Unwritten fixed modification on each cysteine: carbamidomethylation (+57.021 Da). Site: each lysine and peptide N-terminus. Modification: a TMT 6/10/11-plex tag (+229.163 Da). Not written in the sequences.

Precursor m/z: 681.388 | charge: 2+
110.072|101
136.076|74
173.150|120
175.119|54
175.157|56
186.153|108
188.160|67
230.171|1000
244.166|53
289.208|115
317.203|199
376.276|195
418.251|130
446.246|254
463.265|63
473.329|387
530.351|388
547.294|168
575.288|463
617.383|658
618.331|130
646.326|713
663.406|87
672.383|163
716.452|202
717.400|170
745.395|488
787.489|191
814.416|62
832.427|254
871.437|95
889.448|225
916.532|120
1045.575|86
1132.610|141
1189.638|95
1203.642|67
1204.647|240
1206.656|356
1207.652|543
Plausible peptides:
#1 SEEAVSGPK 99%
PTMs: only the fixed ones
Formula: C53[13C]8H102N12[15N]2O20
Intensity explained: 76%
From protein: Su(Var)2-HP2, isoform A (Su(var)2-HP2, A1Z9S6)
Protein's organism: Drosophila melanogaster
Precursor neutral mass: 1360.761 Da
Peak assignments: 376.276 (y1), 473.329 (y2), 530.351 (y3), 617.383 (y4), 716.452 (y5), 787.489 (y6), 916.532 (y7), 1045.575 (y8), 317.203 (b1), 446.246 (b2), 575.288 (b3), 646.326 (b4), 745.395 (b5), 832.427 (b6), 889.448 (b7), 814.416 (b6-H2O), 871.437 (b7-H2O), 289.208 (a1), 418.251 (a2), 547.294 (a3), 618.331 (a4), 717.400 (a5), 672.383 (p-H2O 2+), 230.171 (intact tag)

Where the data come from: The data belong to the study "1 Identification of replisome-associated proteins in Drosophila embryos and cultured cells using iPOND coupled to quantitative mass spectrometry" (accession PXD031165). The sample was prepared from Drosophila melanogaster. Sample details: extract: iPOND streptavidin pull-down of EdU-labelled nascent chromatin; multiplexed conditions: EdU pulse and thymidine chase replicates. Enzymatic digestion was performed using trypsin. Fragmentation method: HCD.